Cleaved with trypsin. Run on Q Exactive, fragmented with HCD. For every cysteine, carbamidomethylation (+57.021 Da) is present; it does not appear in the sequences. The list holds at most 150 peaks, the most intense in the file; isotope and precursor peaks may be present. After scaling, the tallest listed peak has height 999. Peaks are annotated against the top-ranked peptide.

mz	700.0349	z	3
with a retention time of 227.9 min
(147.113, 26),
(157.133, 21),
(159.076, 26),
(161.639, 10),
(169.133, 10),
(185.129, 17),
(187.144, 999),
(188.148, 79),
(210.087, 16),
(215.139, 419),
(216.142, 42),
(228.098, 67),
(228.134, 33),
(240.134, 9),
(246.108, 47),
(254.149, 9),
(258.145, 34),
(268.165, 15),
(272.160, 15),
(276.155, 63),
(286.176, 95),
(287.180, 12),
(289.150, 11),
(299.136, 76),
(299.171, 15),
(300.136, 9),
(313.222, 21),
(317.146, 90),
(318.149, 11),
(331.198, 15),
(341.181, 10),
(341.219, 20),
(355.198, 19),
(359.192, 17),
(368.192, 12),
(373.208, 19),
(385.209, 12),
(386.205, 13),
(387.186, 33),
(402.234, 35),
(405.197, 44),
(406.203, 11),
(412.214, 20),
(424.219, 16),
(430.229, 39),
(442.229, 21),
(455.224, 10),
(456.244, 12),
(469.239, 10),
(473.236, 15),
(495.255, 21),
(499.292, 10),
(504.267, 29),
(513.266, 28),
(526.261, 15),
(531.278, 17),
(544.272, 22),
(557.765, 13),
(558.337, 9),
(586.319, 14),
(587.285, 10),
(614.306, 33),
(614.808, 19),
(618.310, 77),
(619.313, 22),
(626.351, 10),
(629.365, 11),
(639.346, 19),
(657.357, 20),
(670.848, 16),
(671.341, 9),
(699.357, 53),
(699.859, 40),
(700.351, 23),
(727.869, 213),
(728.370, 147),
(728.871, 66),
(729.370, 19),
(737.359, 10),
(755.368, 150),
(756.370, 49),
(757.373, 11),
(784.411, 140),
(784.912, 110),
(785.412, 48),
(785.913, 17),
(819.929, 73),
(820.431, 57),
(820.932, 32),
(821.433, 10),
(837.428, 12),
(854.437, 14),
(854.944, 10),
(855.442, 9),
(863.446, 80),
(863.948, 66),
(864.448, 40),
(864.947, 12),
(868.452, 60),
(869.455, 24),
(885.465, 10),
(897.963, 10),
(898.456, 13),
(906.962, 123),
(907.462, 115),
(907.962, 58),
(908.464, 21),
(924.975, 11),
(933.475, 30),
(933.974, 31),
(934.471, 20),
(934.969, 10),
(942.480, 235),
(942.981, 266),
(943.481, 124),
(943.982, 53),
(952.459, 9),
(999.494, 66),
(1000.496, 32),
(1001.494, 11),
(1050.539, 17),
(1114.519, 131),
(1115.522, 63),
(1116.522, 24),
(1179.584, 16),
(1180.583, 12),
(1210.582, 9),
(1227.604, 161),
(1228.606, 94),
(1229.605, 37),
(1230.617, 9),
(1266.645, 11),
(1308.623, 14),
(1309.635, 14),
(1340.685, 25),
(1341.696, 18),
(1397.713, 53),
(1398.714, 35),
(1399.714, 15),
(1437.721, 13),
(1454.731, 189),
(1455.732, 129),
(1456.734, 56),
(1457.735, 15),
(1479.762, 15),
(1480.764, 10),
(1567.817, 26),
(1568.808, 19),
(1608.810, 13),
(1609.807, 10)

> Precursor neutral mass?
2097.083 Da. Working: subtract the proton mass 1.00728 from the m/z, then multiply by 3.

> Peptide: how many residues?
It contains 20 residues.

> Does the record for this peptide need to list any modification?
No modification to report.

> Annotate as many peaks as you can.
y1	147.113
internal LA-CO	157.133
internal AS	159.076
internal LA	185.129
a2	187.144
a2+i	188.148
b2	215.139
b2+i	216.142
internal ASS-H2O	228.098
internal IGG	228.134
internal ASS	246.108
internal LAS-H2O	254.149
y2-H2O	258.145
b3-H2O	268.165
internal LAS	272.160
y2	276.155
b3	286.176
b3+i	287.180
internal AIGG	299.171
internal ASSA	317.146
internal ASSA+i	318.149
internal IGGI	341.219
b4-H2O	355.198
internal LASS	359.192
b4	373.208
y3-H2O	387.186
y3	405.197
y3+i	406.203
b5-H2O	442.229
y4	504.267
b6-H2O	513.266
b6	531.278
y9(2+)	557.765
y10(2+)	614.306
y10(2+)+i	614.808
y5	618.310
y5+i	619.313
b7-H2O	626.351
y11(2+)	670.848
y13(2+)	727.869
y13(2+)+i	728.370
y13(2+)+2i	728.871
y13(2+)+3i	729.370
y6-H2O	737.359
y6	755.368
y6+i	756.370
y6+2i	757.373
y14(2+)	784.411
y14(2+)+i	784.912
y14(2+)+2i	785.412
y14(2+)+3i	785.913
y15(2+)	819.929
y15(2+)+i	820.431
y15(2+)+2i	820.932
y15(2+)+3i	821.433
y16-H2O(2+)	854.437
y16-H2O(2+)+i	854.944
y16-H2O(2+)+2i	855.442
y16(2+)	863.446
y16(2+)+i	863.948
y16(2+)+2i	864.448
y16(2+)+3i	864.947
y7	868.452
y7+i	869.455
y17-H2O(2+)	897.963
y17-NH3(2+)	898.456
y17(2+)	906.962
y17(2+)+i	907.462
y17(2+)+2i	907.962
y17(2+)+3i	908.464
y18-H2O(2+)	933.475
y18-H2O(2+)+i	933.974
y18-H2O(2+)+2i	934.471
y18-H2O(2+)+3i	934.969
y18(2+)	942.480
y18(2+)+i	942.981
y18(2+)+2i	943.481
y18(2+)+3i	943.982
y8	999.494
y8+i	1000.496
y8+2i	1001.494
y9	1114.519
y9+i	1115.522
y9+2i	1116.522
y10-NH3	1210.582
y10	1227.604
y10+i	1228.606
y10+2i	1229.605
y10+3i	1230.617
y11	1340.685
y11+i	1341.696
y12	1397.713
y12+i	1398.714
y12+2i	1399.714
y13	1454.731
y13+i	1455.732
y13+2i	1456.734
y13+3i	1457.735
y14	1567.817
y14+i	1568.808

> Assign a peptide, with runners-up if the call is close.
TLASSAIGGILDMIHNVEEK
Chance of being right: 99%
Alternatives: none

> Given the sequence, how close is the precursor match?
The error is +2.5 ppm relative to the theoretical m/z of 700.0331.